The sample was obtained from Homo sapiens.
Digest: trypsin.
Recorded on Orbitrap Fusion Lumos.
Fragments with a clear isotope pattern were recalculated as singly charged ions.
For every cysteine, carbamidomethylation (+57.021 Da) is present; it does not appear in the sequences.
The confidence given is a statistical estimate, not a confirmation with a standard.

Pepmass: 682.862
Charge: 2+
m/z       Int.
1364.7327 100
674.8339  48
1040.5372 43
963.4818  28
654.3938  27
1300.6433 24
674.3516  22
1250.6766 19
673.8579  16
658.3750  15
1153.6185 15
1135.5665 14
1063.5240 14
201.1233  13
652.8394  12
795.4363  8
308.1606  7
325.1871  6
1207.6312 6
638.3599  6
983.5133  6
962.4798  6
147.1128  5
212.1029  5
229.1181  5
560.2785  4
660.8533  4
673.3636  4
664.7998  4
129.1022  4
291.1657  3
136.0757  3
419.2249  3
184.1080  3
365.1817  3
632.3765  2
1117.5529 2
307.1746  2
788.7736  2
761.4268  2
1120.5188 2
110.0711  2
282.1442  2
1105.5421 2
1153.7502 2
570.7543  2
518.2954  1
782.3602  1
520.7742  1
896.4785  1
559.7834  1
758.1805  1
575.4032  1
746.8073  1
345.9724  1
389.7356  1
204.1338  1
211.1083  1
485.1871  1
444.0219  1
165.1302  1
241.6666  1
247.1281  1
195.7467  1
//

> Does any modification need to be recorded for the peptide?
No, there is none to report.

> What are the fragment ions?
1040.5372: y10, 674.3516: parent-NH3²⁺, 1250.6766: y12, 673.8579: parent-H2O²⁺, 658.3750: y6, 1153.6185: y11, 795.4363: y7, 308.1606: b3-NH3, 325.1871: b3, 983.5133: y9, 147.1128: y1, 212.1029: b2, 129.1022: y1-H2O, 184.1080: a2, 365.1817: b4-NH3, 307.1746: b3-H2O, 110.0711: immonium H, 1105.5421: b11, 520.7742: y10²⁺, 896.4785: y8

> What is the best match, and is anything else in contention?
NPLGSTHPEATLK
Match confidence: 99%

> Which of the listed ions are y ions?
y1, y6, y7, y8, y9, y10, y11 and y12.